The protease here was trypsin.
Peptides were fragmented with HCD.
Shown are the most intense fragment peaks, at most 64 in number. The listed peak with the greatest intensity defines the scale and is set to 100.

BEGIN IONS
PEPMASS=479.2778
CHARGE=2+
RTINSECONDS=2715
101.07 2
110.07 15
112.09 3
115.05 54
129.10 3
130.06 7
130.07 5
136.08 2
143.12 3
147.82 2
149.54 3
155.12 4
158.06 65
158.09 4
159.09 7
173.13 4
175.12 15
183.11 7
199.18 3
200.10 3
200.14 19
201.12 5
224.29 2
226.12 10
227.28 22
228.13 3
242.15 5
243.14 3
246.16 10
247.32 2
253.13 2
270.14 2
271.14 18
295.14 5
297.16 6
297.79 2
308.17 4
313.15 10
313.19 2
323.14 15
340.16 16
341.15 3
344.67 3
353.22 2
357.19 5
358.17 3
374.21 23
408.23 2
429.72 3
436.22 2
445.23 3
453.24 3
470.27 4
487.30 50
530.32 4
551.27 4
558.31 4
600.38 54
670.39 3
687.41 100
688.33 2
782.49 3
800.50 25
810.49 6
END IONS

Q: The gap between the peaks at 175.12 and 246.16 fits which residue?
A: Measured gap 71.04 versus residue mass 71.04: a match to alanine (A).

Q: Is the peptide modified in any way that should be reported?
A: Yes, it is modified: carbamylation on the N-terminus.

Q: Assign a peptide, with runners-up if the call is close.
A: [Carbamyl]-NLSLLQAR (confidence 90%)

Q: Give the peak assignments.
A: 175.12 y1, 246.16 y2, 374.21 y3, 487.30 y4, 600.38 y5, 687.41 y6, 800.50 y7, 158.06 b1, 271.14 b2, 358.17 b3, 158.09 y1-NH3, 357.19 y3-NH3, 670.39 y6-NH3, 782.49 y7-H2O, 253.13 b2-H2O, 340.16 b3-H2O, 341.15 b3-NH3, 453.24 b4-H2O, 130.06 a1, 243.14 a2, 470.27 parent-H2O++, 173.13 internal LS-CO, 183.11 internal LS-H2O, 200.10 internal QA, 201.12 internal LS, 242.15 internal LQ, 313.19 internal LQA, 101.07 imm(Q), 112.09 imm(R-NH3)

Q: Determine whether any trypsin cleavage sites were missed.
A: Count: 0.

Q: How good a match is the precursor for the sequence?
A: m/z calculated: 479.2774. Resulting error: +0.7 ppm.

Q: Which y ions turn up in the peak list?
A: y1, y2, y3, y4, y5, y6 and y7.

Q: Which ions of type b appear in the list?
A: b1, b2 and b3.